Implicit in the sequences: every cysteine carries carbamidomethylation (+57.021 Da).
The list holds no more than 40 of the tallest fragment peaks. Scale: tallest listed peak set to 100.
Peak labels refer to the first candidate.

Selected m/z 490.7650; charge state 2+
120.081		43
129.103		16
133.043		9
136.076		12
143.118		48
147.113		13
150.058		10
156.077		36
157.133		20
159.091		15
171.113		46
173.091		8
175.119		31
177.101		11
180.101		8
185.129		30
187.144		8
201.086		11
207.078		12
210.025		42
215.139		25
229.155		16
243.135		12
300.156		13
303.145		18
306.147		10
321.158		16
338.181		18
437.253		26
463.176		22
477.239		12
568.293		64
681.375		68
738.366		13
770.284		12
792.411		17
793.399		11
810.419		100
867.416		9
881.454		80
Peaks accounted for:
* 175.119 = y1 +R
* 338.181 = y2 +Y
* 437.253 = y3 +V
* 568.293 = y4 +M
* 681.375 = y5 +L
* 810.419 = y6 +E
* 881.454 = y7 +A
* 171.113 = b2 +VA
* 300.156 = b3 +E
* 321.158 = y2-NH3
* 792.411 = y6-H2O
* 793.399 = y6-NH3
* 143.118 = a2
* 173.091 = int AE-CO
* 201.086 = int AE
* 215.139 = int EL-CO
* 243.135 = int EL
* 136.076 = imm(Y)
Possible peptides:
- VAELMVYR (prob. 0.99)
Monoisotopic mass: 979.5161 Da; Protein match: TELO2-interacting protein 1 homolog (TTI1, O43156); Location: 268-275; Taxon: Homo sapiens; Neutral mass: 979.515 Da

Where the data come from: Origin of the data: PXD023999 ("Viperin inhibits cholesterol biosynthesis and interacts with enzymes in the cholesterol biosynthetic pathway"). Species: Homo sapiens. The study asks how the antiviral protein viperin affects cholesterol biosynthesis and which proteins it binds. FLAG-tagged viperin or empty vector was expressed in HEK293T cells, and anti-FLAG immunoprecipitates were analysed by label-free proteomics in triplicate to define the viperin interactome. Sample conditions: strain: HEK293T; material: cells; genotype: 3x-FLAG-viperin overexpression; treatment: anti-FLAG pull-down; extract: anti-FLAG immunoprecipitation. The protein sample was treated with trypsin for digestion. Fragmentation by HCD; spectra measured on Orbitrap Fusion.